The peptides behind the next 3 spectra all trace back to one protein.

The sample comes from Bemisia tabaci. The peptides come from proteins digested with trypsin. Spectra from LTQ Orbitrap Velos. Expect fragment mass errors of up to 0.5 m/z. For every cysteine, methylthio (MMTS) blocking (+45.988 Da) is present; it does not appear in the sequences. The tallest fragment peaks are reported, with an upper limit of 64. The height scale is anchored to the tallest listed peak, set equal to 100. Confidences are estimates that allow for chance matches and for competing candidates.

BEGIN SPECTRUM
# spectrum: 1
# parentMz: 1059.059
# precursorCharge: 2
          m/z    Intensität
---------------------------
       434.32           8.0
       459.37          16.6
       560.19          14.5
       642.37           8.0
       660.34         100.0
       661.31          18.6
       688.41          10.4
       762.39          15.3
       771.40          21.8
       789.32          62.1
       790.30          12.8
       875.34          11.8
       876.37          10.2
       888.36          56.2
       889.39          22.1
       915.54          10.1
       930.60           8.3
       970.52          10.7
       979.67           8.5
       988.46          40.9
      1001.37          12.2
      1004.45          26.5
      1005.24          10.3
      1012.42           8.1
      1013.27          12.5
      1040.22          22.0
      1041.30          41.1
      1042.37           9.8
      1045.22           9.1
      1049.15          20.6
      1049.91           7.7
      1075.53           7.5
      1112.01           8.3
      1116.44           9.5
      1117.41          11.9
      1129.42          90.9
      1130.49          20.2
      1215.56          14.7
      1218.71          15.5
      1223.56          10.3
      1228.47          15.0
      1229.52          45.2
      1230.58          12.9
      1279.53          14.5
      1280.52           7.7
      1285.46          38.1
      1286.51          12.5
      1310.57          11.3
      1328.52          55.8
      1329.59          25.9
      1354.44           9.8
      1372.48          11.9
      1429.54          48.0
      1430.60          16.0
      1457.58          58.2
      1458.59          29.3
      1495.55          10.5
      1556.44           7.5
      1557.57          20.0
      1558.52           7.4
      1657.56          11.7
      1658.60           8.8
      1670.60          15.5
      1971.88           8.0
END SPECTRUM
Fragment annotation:
434.32  y4
660.34  y6 +PE
789.32  y7 +E
888.36  y8 +V
1001.37  y9 +I
1129.42  y11 +AG
1228.47  y12 +V
1285.46  y13 +G
1372.48  y14 +S
1429.54  y15 +G
1557.57  y16 +Q
1670.60  y17 +L
560.19  b5
688.41  b6 +Q
988.46  b10
1116.44  b12 +AG
1229.52  b13 +I
1328.52  b14 +V
1457.58  b15 +E
642.37  y6-H2O
1354.44  y14-H2O
970.52  b10-H2O
1310.57  b14-H2O
1041.30  b11-H2O or y10-NH3
661.31  y6 M+1
790.30  y7 M+1
1130.49  y11 M+1
1230.58  b13 M+1
1286.51  y13 M+1
1329.59  b14 M+1
1430.60  y15 M+1
1458.59  b15 M+1
1558.52  y16 M+1
Candidates:
* IAYVLQGSGVAGIVEPESAEK: near certain

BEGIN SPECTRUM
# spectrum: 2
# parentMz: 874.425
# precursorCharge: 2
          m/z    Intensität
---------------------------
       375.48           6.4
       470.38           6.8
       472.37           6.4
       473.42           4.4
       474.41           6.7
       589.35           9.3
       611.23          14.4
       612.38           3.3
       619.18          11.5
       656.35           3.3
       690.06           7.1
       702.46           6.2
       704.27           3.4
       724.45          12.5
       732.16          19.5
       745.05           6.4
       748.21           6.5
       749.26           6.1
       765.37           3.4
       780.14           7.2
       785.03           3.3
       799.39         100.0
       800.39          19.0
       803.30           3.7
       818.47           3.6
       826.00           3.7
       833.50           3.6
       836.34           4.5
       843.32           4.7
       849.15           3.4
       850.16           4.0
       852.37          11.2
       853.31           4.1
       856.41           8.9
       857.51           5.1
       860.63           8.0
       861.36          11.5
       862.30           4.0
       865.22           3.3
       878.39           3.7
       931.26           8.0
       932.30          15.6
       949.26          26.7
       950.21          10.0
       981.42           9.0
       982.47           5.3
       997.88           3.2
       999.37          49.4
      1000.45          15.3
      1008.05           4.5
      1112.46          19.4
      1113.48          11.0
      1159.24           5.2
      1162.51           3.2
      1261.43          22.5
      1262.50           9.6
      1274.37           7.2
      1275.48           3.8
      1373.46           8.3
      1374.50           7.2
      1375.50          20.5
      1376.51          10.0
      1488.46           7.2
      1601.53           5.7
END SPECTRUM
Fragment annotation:
589.35  y5
799.39  y7 +PL
999.37  y9 +EA
1112.46  y10 +L
1261.43  y11 +C
1375.50  y12 +N
949.26  b9
1159.24  b11 +PL
1274.37  b12 +D
1373.46  b13 +V
1601.53  b15 +DI
852.37  y8-H2O
981.42  y9-H2O
619.18  b6-NH3
732.16  b7-NH3
931.26  b9-H2O
932.30  b9-NH3
800.39  y7 M+1
950.21  b9 M+1
982.47  y9-H2O M+1
1000.45  y9 M+1
1113.48  y10 M+1
1262.50  y11 M+1
1275.48  b12 M+1
1374.50  b13 M+1
1376.51  y12 M+1
Candidates:
* GMALNCLEAPLDVDIK: near certain

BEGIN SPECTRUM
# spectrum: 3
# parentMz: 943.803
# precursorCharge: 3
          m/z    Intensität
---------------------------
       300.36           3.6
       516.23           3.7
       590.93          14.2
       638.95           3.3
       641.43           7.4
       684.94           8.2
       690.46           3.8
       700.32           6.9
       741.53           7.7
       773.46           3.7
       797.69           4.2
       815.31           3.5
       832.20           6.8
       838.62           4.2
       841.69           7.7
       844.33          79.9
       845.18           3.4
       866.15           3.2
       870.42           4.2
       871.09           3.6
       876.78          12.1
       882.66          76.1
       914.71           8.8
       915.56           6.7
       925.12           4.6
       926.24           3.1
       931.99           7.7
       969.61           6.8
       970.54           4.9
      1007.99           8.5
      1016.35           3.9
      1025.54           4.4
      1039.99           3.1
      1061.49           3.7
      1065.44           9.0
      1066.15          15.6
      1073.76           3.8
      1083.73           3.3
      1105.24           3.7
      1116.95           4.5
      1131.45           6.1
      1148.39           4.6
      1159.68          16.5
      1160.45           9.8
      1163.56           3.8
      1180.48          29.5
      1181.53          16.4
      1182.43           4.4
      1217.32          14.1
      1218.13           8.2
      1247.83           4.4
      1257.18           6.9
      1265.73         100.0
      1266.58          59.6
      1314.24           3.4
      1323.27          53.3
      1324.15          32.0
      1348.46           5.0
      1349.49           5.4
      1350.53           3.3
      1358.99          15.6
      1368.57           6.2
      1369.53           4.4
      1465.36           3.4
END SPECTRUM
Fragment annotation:
773.46  y7
969.61  y9 +PV
1083.73  y10 +N
1180.48  y11 +P
590.93  y11²⁺
641.43  y12²⁺ +T
684.94  y13²⁺ +S
741.53  y14²⁺ +I
841.69  y16²⁺ +SI
914.71  y17²⁺ +F
1007.99  y18²⁺ +W
1159.68  y21²⁺ +GMD
1217.32  y22²⁺ +D
1265.73  y23²⁺ +P
844.33  y23³⁺
1323.27  y24²⁺ +D
882.66  y24³⁺
1358.99  y25²⁺ +A
700.32  b7
815.31  b8 +D
1148.39  b10 +WF
1348.46  b12 +SI
876.78  y24-H2O³⁺ or y24-NH3³⁺
1065.44  y19²⁺ or y10-H2O
1181.53  y11 M+1
Candidates:
* IADPDGMDWFSIISTPNPVFTHLAGK: near certain

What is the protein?
11S globulin seed storage protein 2-like protein (BEMITA_LOCUS11087, A0A7S5HFX6).

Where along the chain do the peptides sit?
IAYVLQGSGVAGIVEPESAEK (106-126), GMALNCLEAPLDVDIK (233-248), IADPDGMDWFSIISTPNPVFTHLAGK (336-361).

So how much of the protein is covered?
63 of 402 residues covered (16%).